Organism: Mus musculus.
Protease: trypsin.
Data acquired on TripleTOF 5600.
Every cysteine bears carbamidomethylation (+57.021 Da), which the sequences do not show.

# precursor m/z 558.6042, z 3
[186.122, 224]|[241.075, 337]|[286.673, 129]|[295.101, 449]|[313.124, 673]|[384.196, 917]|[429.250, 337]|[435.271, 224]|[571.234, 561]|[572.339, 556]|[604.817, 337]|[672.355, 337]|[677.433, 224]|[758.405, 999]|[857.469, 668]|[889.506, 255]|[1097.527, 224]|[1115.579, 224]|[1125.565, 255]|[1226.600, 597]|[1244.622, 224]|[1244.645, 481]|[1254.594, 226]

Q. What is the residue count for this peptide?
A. Peptide length = 13 residues.

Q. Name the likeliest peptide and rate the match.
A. {"ESNVEEEVWHFLR": "99%"}

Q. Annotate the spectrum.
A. 435.271 [y3], 572.339 [y4], 286.673 [y4++], 429.250 [y6++], 1115.579 [y8], 1244.622 [y9], 672.355 [y10++], 1226.600 [y9-H2O]

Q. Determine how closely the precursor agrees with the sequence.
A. The expected m/z is 558.6021, making the error +3.7 ppm.

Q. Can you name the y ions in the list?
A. y3, y4, y6, y8, y9 and y10.